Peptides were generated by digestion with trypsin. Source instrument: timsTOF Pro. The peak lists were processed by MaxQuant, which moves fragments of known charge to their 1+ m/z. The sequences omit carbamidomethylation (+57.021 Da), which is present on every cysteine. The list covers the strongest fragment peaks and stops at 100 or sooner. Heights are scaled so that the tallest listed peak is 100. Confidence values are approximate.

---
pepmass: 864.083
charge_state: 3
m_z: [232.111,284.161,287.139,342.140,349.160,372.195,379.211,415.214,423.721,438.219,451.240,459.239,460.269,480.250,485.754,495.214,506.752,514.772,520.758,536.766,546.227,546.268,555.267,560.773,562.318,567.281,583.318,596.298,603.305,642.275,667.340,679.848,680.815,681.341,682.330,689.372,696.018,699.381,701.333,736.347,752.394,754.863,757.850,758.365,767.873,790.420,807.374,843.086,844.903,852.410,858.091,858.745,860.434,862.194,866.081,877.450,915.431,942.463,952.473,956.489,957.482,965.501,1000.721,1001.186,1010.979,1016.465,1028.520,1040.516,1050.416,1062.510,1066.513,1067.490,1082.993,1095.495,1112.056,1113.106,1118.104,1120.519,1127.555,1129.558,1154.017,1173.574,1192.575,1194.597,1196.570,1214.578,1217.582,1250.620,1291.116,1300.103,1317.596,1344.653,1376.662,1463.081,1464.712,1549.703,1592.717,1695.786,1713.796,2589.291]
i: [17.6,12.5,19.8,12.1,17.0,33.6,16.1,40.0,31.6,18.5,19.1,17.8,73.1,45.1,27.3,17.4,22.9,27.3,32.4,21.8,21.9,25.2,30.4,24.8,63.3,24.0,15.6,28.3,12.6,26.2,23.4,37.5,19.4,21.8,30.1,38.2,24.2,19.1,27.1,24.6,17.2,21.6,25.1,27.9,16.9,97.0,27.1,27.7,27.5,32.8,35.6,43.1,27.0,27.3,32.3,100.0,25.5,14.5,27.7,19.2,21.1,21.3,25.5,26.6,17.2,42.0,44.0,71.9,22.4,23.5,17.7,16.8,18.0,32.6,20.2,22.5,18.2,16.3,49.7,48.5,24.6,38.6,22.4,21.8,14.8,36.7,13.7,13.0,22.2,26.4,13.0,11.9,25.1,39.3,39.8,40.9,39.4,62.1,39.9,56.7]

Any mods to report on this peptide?
No, none.

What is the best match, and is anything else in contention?
KPSVSAQMQAYGQSSYSTQTWVR [high, 99%]

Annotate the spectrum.
int(PSV)	284.161
b8²⁺	415.214
y3	460.269
b10²⁺	514.772
y8²⁺	520.758
y9-H2O²⁺	555.267
b11²⁺	596.298
y5	689.372
y6	790.420
parent-H2O³⁺	858.091
y7-NH3	860.434
y7	877.450
b9	957.482
y17²⁺	1010.979
b10	1028.520
y8	1040.516
y9	1127.555
b11-H2O	1173.574
y10-H2O	1196.570
y10	1214.578
b13	1376.662
b16-H2O	1695.786
b16	1713.796

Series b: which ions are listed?
b8, b9, b10, b11, b13 and b16.

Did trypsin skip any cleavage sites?
Zero.

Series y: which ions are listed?
y3, y5, y6, y7, y8, y9, y10 and y17.